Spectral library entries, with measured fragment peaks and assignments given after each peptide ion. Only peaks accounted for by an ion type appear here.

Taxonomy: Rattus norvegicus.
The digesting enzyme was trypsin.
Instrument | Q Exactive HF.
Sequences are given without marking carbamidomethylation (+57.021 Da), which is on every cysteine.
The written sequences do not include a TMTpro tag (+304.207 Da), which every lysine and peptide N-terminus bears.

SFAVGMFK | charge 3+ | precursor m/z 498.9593
<pre>
120.08 | 55 imm F
161.07 | 6 int(GM-CO)
189.07 | 2 int(GM)
305.21 | 7 tag ion
364.25 | 1 a1
392.25 | 13 b1
451.32 | 73 y1
511.32 | 6 a2
521.30 | 5 b2-H2O
539.31 | 39 b2
582.36 | 15 a3
592.34 | 2 b3-H2O
598.39 | 71 y2
610.35 | 100 b3
681.43 | 6 a4
709.42 | 22 b4
729.43 | 7 y3
738.45 | 4 a5
766.44 | 72 b5
786.45 | 17 y4
869.49 | 4 a6
897.48 | 6 b6
</pre>
Match probability: 0.99

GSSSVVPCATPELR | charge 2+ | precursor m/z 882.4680
<pre>
175.12 | 46 y1
288.20 | 31 y2
305.21 | 16 tag ion
362.24 | 11 b1
430.18 | 10 int(PCAT)
449.27 | 8 b2
497.27 | 18 y4-NH3
514.30 | 16 y4
536.30 | 8 b3
623.33 | 23 b4
686.38 | 8 y6
694.41 | 13 a5
704.39 | 8 b5-H2O
722.40 | 56 b5
821.47 | 100 b6
943.47 | 42 y8
1042.53 | 27 y9
1141.60 | 12 y10
1228.64 | 17 y11
1250.64 | 10 b10
1315.67 | 14 y12
1589.82 | 45 b13
</pre>
Match probability: 0.99

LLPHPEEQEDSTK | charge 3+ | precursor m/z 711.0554
<pre>
110.07 | 26 imm H
199.11 | 12 int(PE-CO)
207.12 | 8 int(PH-CO)
227.10 | 18 int(PE)
235.12 | 10 int(PH)
305.21 | 15 tag ion
356.15 | 17 int(PEE)
390.30 | 8 a1
418.30 | 40 b1
451.32 | 21 y1
484.20 | 9 int(PEEQ)
531.38 | 100 b2
552.37 | 16 y2
613.25 | 5 int(PEEQE)
628.44 | 10 b3
639.40 | 29 y3
728.27 | 9 int(PEEQED)
737.50 | 37 a4
754.43 | 31 y4
765.49 | 79 b4
865.46 | 6 y5-H2O
883.47 | 24 y5
963.59 | 9 a6
991.59 | 19 b6
994.50 | 7 y6-NH3
1011.53 | 15 y6
1092.64 | 6 a7
1120.63 | 16 b7
1122.56 | 6 y7-H2O
1140.57 | 17 y7
1248.69 | 11 b8
1269.61 | 7 y8
1348.65 | 7 y9-H2O
1366.67 | 47 y9
1377.73 | 8 b9
1492.76 | 14 b10
1600.78 | 15 y11
</pre>
Match probability: 0.99

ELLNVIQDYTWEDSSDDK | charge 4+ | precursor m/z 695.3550
<pre>
136.08 | 23 imm Y
157.06 | 6 int(SS-H2O)
159.09 | 34 imm W
175.07 | 7 int(SS)
185.06 | 4 int(DS-H2O)
203.07 | 7 int(DS)
228.13 | 4 int(LN)
242.15 | 5 int(IQ)
244.09 | 10 int(QD)
260.14 | 6 int(TW-CO)
288.13 | 7 int(TW)
305.21 | 14 tag ion
357.18 | 7 int(IQD)
407.16 | 4 int(QDY)
434.26 | 25 b1
451.32 | 50 y1
519.35 | 7 a2
547.34 | 50 b2
566.35 | 27 y2
660.43 | 40 b3
681.37 | 21 y3
746.47 | 8 a4
768.41 | 11 y4
774.47 | 100 b4
845.54 | 7 a5
855.44 | 8 y5
873.54 | 48 b5
970.46 | 10 y6
986.62 | 11 b6
1099.51 | 6 y7
</pre>
Match probability: 0.99

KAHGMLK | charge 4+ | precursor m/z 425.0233
<pre>
110.07 | 72 imm H
161.07 | 3 int(GM-CO)
189.07 | 2 int(GM)
195.09 | 3 int(HG)
305.21 | 10 tag ion
315.88 | 20 b3 3+
451.32 | 58 y1
564.40 | 39 y2
695.45 | 6 y3
709.52 | 4 a1
737.52 | 28 b1
752.47 | 15 y4
780.56 | 19 a2
808.55 | 100 b2
917.62 | 10 a3
945.61 | 14 b3
1002.63 | 87 b4
1105.68 | 3 a5
1133.67 | 13 b5
</pre>
Match probability: 0.99

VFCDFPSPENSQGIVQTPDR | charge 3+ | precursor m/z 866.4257
<pre>
120.08 | 46 imm F
157.10 | 7 int(PS-CO)
175.12 | 26 y1
185.09 | 7 int(PS)
199.11 | 8 int(TP)
227.10 | 11 int(PE)
305.21 | 12 tag ion
341.15 | 10 int(PEN)
370.17 | 5 y3-NH3
376.29 | 6 a1
387.20 | 18 y3
404.28 | 29 b1
428.18 | 5 int(SPEN)
488.25 | 15 y4
551.35 | 17 b2
616.31 | 18 y5
711.38 | 7 b3
715.37 | 36 y6
826.41 | 100 b4
828.46 | 7 y7
885.48 | 45 y8
945.48 | 20 a5
973.48 | 65 b5
996.51 | 5 y9-NH3
1013.54 | 15 y9
1100.57 | 20 y10
1129.57 | 7 a7
1139.55 | 7 b7-H2O
1157.56 | 30 b7
1197.59 | 6 y11-NH3
1214.61 | 21 y11
1326.64 | 5 y12-NH3
1343.66 | 7 y12
1423.68 | 13 y13-NH3
1440.71 | 39 y13
1527.74 | 10 y14
1624.79 | 11 y15
</pre>
Match probability: 0.99